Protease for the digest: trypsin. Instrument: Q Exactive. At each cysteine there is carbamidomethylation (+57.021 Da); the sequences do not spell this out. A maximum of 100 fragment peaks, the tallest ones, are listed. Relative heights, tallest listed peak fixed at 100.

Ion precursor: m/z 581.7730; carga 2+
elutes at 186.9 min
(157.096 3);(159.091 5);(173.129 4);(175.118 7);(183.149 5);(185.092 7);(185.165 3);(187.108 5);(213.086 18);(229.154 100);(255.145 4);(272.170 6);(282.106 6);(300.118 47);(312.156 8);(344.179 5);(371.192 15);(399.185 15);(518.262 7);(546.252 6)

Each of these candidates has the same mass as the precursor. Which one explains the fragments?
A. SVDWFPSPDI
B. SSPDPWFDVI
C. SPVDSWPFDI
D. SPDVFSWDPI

D

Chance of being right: 99%
Annotated peaks: 229.154 [y2]; 344.179 [y3]; 185.092 [b2]; 300.118 [b3]; 399.185 [b4]; 546.252 [b5]; 282.106 [b3-H2O]; 157.096 [a2]; 371.192 [a4]; 213.086 [int. PD]; 312.156 [int. PDV]; 159.091 [imm(W)]